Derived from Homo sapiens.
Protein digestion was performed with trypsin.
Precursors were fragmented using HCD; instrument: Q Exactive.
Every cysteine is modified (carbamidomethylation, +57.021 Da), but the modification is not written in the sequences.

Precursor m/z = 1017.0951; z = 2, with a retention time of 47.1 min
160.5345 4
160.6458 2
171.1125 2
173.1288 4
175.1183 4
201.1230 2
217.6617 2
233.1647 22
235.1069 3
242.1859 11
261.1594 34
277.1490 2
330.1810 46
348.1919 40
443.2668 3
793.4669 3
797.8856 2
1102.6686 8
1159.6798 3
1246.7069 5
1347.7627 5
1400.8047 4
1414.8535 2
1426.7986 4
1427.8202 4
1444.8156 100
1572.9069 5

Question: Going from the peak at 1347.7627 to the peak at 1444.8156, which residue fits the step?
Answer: Subtraction gives 97.0529, which matches the residue mass of proline (P) (97.0528).

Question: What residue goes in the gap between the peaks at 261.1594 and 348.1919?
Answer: It works out to 87.0325, which fits serine (S) (residue mass 87.0320).

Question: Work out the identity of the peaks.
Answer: {"y_1+ +R": 175.12, "y_10+": 1102.67, "y_11+ +G": 1159.68, "y_12+ +S": 1246.71, "y_13+ +T": 1347.76, "y_14+ +P": 1444.82, "y_15+ +K": 1572.91, "b_2+ +LF": 261.16, "b_3+ +S": 348.19, "y_14-H2O+": 1426.80, "b_3-H2O+": 330.18, "b_4-H2O+": 443.27, "a_2+": 233.16, "int(SL-CO)": 173.13, "int(SL)": 201.12, "int(FS)": 235.11, "int(LK)": 242.19}

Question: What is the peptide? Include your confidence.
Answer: LFSLKPTSGPVLTVTLFGR - 99%